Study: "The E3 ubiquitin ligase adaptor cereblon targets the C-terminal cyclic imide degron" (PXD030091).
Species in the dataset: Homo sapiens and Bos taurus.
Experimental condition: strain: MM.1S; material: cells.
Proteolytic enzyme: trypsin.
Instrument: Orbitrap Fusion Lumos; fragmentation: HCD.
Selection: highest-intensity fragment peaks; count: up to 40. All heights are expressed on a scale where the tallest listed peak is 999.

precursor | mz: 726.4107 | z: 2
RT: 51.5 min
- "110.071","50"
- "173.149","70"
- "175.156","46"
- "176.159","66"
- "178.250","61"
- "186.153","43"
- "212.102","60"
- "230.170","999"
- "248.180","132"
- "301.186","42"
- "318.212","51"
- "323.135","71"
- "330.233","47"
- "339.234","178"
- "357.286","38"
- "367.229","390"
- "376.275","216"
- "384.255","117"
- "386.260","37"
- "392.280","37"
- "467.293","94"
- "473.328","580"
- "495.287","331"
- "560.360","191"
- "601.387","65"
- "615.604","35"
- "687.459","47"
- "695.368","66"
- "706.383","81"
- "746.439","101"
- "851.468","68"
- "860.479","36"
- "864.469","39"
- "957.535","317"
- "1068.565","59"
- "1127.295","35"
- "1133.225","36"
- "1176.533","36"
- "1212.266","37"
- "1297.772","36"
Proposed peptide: [+229.1629]-HQPNWSPK[+229.1629]
Reliability: 99%
Modified residues: a TMT 6/10/11-plex tag on the N-terminus and a TMT 6/10/11-plex tag on K8; Elemental formula: C61[13C]8H104N16[15N]2O16; Calculated mass: 1450.8087 Da; Precursor error: -1.3 ppm; Cleavages seen: 7 of 7; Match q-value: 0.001; Species: Homo sapiens; Order not shown by the fragments: none
Ions assigned:
  376.275 y1
  473.328 y2
  560.360 y3
  746.439 y4
  860.479 y5
  957.535 y6
  367.229 b1
  495.287 b2
  706.383 b4
  1068.565 y7-17
  339.234 a1
  467.293 a2
  212.102 internal PN
  110.071 imm H
  230.170 whole tag